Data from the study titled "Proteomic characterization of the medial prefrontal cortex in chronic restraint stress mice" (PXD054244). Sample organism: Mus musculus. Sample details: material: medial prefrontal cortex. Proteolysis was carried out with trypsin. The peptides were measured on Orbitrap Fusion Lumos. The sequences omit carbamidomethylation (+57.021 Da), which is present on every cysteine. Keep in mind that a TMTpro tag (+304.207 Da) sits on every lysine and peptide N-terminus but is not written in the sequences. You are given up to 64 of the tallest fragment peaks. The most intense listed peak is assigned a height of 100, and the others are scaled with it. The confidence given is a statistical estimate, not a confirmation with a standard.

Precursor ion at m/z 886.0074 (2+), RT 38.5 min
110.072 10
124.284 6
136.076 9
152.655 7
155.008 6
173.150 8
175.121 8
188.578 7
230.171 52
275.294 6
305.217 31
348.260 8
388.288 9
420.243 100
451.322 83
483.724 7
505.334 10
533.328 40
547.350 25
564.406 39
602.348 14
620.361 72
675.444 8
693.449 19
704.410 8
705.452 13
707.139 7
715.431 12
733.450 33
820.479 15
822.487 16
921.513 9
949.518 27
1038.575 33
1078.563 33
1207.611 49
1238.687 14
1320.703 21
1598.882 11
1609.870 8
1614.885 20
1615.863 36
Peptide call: DISISEEEIK - 99%
Mods: only the fixed ones; Formula: C65[13C]14H133N13[15N]4O27; Theoretical neutral mass: 1769.9908 Da; Precursor error: +5.3 ppm; Backbone bonds with an ion: 9 of 9; Protein: Protein piccolo (Pclo, Q9QYX7); Position in protein: 1396-1405; Order not shown by the fragments: none
Peak identities: y1 = 451.32; y2 = 564.41; y3 = 693.45; y4 = 822.49; y6 = 1038.58; y8 = 1238.69; b1 = 420.24; b2 = 533.33; b3 = 620.36; b4 = 733.45; b5 = 820.48; b6 = 949.52; b7 = 1078.56; b8 = 1207.61; b9 = 1320.70; y3-H2O = 675.44; b3-H2O = 602.35; b4-H2O = 715.43; a2 = 505.33; a4 = 705.45; whole tag = 305.22